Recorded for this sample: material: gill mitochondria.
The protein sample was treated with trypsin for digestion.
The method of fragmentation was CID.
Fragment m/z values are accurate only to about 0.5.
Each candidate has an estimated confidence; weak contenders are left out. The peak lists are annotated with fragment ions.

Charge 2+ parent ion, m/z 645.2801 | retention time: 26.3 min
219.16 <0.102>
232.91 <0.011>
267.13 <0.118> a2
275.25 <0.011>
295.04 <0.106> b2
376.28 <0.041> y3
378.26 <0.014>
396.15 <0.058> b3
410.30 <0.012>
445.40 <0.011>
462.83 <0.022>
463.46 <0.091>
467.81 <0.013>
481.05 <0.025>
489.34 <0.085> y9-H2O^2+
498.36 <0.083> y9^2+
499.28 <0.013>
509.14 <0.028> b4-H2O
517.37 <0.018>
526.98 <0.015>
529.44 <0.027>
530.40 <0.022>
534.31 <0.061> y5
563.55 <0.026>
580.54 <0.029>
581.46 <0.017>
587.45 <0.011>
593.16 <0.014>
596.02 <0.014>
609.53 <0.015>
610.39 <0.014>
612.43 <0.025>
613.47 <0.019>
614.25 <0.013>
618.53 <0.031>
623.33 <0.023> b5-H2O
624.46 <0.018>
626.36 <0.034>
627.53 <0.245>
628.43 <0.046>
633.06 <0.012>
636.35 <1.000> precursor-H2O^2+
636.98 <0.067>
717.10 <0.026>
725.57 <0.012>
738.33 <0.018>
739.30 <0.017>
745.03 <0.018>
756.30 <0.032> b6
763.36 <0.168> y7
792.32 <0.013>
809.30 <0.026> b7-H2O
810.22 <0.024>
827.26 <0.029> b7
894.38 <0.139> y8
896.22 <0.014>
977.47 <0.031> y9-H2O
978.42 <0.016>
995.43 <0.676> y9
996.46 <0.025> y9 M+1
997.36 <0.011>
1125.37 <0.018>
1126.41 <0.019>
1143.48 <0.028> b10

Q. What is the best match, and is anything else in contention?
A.
1. YMTMNDASTQK	confident, 99%

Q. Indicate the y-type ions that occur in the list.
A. y3, y5, y7, y8 and y9.

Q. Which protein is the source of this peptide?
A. Fibropellin-1 (A0A8W8JHD7), residues 3194 to 3204; the same sequence is also encoded elsewhere (other genes: 1).